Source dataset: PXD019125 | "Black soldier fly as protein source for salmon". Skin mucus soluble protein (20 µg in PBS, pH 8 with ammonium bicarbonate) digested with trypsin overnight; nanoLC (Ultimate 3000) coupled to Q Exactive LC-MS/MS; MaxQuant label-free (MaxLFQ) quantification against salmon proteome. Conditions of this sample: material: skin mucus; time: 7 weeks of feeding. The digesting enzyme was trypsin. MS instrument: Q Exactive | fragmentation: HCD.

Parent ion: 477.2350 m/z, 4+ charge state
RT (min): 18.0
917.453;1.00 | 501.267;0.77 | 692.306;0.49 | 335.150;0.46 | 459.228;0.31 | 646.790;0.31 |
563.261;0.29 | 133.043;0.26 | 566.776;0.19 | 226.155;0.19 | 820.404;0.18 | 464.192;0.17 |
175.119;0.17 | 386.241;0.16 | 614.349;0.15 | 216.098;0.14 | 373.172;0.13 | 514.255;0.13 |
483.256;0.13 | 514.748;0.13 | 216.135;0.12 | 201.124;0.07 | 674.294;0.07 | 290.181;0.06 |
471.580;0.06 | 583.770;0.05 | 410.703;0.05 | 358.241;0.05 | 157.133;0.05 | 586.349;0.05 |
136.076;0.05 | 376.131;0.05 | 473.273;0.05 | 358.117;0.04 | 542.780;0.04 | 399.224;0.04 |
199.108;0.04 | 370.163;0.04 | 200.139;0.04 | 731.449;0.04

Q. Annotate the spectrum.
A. [(133.043, "C(cam) immonium"), (175.119, "y1+"), (199.108, "b2-NH3+"), (216.098, "internal SQ"), (216.135, "b2+"), (226.155, "internal PK"), (335.150, "y2+"), (358.117, "internal C[Carbamidomethyl]SQ-H2O"), (373.172, "internal SGID"), (376.131, "internal C[Carbamidomethyl]SQ"), (386.241, "b4+"), (399.224, "internal GIDI"), (410.703, "y6++"), (459.228, "y7++"), (464.192, "y3+"), (473.273, "a5+"), (483.256, "b5-H2O+"), (501.267, "b5+"), (514.255, "y8-H2O++"), (514.748, "y8-NH3++"), (563.261, "y4+"), (566.776, "y9++"), (614.349, "b6+"), (646.790, "y10++"), (674.294, "y5-H2O+"), (692.306, "y5+"), (820.404, "y6+"), (917.453, "y7+")]

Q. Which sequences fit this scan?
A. KSGIDIC[Carbamidomethyl]SQPKEVEC[Carbamidomethyl]R, 0.99

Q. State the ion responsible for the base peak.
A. m/z 917.453 is y7+: the last 7 residues (PKEVECR), charge 1+.